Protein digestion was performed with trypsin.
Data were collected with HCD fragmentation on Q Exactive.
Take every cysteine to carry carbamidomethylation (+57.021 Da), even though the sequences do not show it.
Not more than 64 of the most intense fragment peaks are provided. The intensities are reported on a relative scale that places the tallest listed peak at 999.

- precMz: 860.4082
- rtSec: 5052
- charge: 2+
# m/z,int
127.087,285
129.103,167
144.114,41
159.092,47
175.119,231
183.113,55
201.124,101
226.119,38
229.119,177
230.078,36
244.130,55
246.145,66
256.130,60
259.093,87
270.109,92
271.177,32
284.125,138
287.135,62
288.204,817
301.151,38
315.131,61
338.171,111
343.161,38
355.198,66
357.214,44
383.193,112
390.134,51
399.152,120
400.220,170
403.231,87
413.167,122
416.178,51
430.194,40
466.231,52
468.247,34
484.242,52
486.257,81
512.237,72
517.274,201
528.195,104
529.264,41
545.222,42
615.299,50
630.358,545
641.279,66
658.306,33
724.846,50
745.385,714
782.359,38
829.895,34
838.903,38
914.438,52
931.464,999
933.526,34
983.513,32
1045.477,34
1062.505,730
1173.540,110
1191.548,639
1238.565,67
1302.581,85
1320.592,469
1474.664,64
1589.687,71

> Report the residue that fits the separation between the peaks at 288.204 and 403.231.
The separation is 115.027, consistent with aspartate (D) at residue mass 115.027.

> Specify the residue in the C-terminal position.
R, that is, arginine.

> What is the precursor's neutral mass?
The m/z less the proton mass (1.00728), all multiplied by 2, is 1718.802 Da.

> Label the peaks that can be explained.
y(1) +R 175.119; y(2) +L 288.204; y(3) +D 403.231; y(4) +N 517.274; y(5) +L 630.358; y(6) +D 745.385; y(7) +W 931.464; y(7)++ 466.231; y(8) +M 1062.505; y(9) +E 1191.548; y(10) +E 1320.592; b(2) +ID 229.119; b(3) +K[Carbamyl] 400.220; b(4) +E 529.264; b(5) +E 658.306; y(2)-NH3 271.177; y(7)-NH3 914.438; y(8)-NH3 1045.477; y(9)-H2O 1173.540; y(10)-H2O 1302.581; y(11)-NH3 1474.664; y(12)-NH3 1589.687; b(3)-NH3 383.193; b(4)-NH3 512.237; b(5)-NH3 641.279; a(2) 201.124; int ND 230.078; int EE 259.093; int DK[Carbamyl] 287.135; int K[Carbamyl]E 301.151; int DLN 343.161; int EEM 390.134; int DK[Carbamyl]E 416.178; int K[Carbamyl]EE 430.194; int DK[Carbamyl]EE 545.222; imm(W) 159.092

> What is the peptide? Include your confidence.
IDK[Carbamyl]EEMWDLNDLR (0.90)

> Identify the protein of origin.
Acetyl-CoA decarbonylase/synthase complex subunit alpha (cdhA, A0A2L1C7U5), residues 662 to 674.

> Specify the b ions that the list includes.
b2, b3, b4 and b5.

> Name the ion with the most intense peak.
Ion: y(7). m/z: 931.464. Corresponds to the last 7 residues (WDLNDLR), charge 1+.

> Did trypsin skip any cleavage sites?
Zero.